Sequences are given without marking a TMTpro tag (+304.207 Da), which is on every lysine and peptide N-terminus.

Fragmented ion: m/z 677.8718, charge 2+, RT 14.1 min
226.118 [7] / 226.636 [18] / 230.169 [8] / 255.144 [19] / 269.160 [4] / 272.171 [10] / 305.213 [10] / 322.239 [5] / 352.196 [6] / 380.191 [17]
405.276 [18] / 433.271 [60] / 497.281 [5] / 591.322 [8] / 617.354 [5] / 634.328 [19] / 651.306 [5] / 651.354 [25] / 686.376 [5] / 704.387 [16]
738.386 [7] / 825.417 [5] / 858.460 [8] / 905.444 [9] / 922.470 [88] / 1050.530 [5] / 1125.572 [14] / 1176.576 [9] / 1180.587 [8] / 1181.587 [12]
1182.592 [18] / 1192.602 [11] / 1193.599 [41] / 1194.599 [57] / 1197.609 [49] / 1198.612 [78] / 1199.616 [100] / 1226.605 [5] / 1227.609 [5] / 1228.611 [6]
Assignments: y2-NH3 255.144 | y2 272.171 | cleaved tag 305.213 | int. PGPQ 380.191 | a1 405.276 | b1 433.271 | y4 497.281 | b3 617.354 | y6-NH3 634.328 | y6 651.354 | b4-H2O 686.376 | b4 704.387 | y7 738.386 | y8 825.417 | b6 858.460 | y9-NH3 905.444 | y9 922.470
Best match: QPSSPGPQPR (99%)
PTMs: only the fixed ones
Share of listed intensity explained: 41%
Protein match: Alpha-1-syntrophin (Snta1, Q61234)
Protein positions: 192-201
Species: Mus musculus
Measured neutral mass: 1353.729 Da

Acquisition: Source organism: Mus musculus. The study examines age-related changes in protein solubility (the insoluble proteome) in mouse tibialis anterior muscle. Soluble and insoluble tissue fractions from mice of different ages were labelled with 18-plex TMT, pooled, and fractionated before LC-MS/MS. Protease for the digest: trypsin. For these measurements the instrument was Orbitrap Exploris 480 and fragmentation was done by HCD.